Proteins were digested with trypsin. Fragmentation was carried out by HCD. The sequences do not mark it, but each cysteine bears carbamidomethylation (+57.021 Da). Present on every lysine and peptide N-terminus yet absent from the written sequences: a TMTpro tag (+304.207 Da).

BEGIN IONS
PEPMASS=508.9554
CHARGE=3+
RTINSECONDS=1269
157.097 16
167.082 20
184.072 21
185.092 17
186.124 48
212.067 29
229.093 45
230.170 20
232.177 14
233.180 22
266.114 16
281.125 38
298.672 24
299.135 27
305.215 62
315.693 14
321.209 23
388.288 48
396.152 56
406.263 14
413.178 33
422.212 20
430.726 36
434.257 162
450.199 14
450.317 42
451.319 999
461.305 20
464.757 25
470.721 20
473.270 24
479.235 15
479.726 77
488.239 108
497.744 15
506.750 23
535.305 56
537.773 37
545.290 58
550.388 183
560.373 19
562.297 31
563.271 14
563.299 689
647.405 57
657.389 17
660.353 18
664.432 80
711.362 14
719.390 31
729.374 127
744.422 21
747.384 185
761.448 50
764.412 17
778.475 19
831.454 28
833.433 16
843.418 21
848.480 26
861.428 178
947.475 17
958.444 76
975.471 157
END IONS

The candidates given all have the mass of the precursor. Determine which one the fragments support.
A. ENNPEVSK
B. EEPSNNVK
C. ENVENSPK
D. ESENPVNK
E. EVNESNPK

EEPSNNVK, option B. A count of matched b and y ions gives 2 for A, 10 for B, 2 for C, 4 for D and 2 for E.

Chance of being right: 99%
Peak identities: 157.097 (internal-PS-CO), 167.082 (internal-PS-H2O), 185.092 (internal-PS), 229.093 (internal-NN), 281.125 (internal-PSN-H2O), 299.135 (internal-PSN), 305.215 (intact tag), 406.263 (a1), 413.178 (internal-PSNN), 434.257 (b1), 451.319 (y1), 473.270 (y6-NH3++), 535.305 (a2), 545.290 (b2-H2O), 550.388 (y2), 563.299 (b2), 647.405 (y3-NH3), 660.353 (b3), 664.432 (y3), 719.390 (a4), 729.374 (b4-H2O), 747.384 (b4), 761.448 (y4-NH3), 778.475 (y4), 833.433 (a5), 843.418 (b5-H2O), 848.480 (y5-NH3), 861.428 (b5), 947.475 (a6), 958.444 (b6-NH3), 975.471 (b6)